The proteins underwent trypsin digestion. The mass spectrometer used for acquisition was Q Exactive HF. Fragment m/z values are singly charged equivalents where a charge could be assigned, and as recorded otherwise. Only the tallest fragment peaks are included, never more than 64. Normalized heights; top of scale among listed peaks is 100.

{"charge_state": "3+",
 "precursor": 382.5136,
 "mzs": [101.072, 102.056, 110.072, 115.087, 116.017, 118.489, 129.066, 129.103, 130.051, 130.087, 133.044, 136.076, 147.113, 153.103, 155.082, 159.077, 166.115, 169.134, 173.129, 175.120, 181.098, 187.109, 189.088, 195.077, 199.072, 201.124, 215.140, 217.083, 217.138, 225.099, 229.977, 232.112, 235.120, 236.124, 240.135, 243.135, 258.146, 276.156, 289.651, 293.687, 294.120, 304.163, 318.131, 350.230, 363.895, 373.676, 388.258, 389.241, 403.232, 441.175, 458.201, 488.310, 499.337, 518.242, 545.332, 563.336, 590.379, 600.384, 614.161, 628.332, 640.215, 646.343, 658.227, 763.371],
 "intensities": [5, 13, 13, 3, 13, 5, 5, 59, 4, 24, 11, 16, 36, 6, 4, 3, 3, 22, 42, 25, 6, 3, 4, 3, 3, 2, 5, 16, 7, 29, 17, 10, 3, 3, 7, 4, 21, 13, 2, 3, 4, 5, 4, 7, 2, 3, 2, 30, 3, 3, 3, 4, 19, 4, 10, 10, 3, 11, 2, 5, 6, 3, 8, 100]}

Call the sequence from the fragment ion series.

Neutral mass 1144.519 Da (precursor m/z 382.5136, 3+).

The y series goes from the C-terminus, and its starting value is water plus a proton (19.018):
y1 147.113: +128.095 = K
y2 276.156: +129.043 = E
y3 389.241: +113.085 = L/I
y4 488.310: +99.069 = V
y5 545.332: +57.022 = G
Mass difference, last y ion to MH+: 600.19 = a stretch that the mass alone does not identify

Start at 1.007 (a proton) and follow the b series from the N-terminus:
b2 225.099: +224.092 = a gap consistent with H + S
b4 441.175: +216.076 = a gap consistent with D + T, or E + S
b6 658.227: +217.052 = a gap consistent with C(+57.02) + G

b 441.175 plus y 545.332 differs from the neutral mass plus two protons by 160.03 = C(+57.02)

That gives [224.092 Da][216.076 Da]C[Carbamidomethyl]GVLEK; these steps do not settle the rest. Mass does not tell L from I, so L stands for either.

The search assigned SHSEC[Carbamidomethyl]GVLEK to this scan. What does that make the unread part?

224.092 Da is SH, whose residues add up to 224.091.
216.076 Da is SE, whose residues add up to 216.075.
Whole peptide: calculated 1144.518 Da, measured 1144.519.

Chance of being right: 0.99
Ion assignments: 102.056 Imm-E, 110.072 Imm-H, 129.103 y1-18, 130.087 y1-17, 133.044 Imm-C(cam), 147.113 y1, 225.099 b2, 258.146 y2-18, 276.156 y2, 294.120 b3-18, 389.241 y3, 441.175 b4, 488.310 y4, 545.332 y5, 640.215 b6-18, 658.227 b6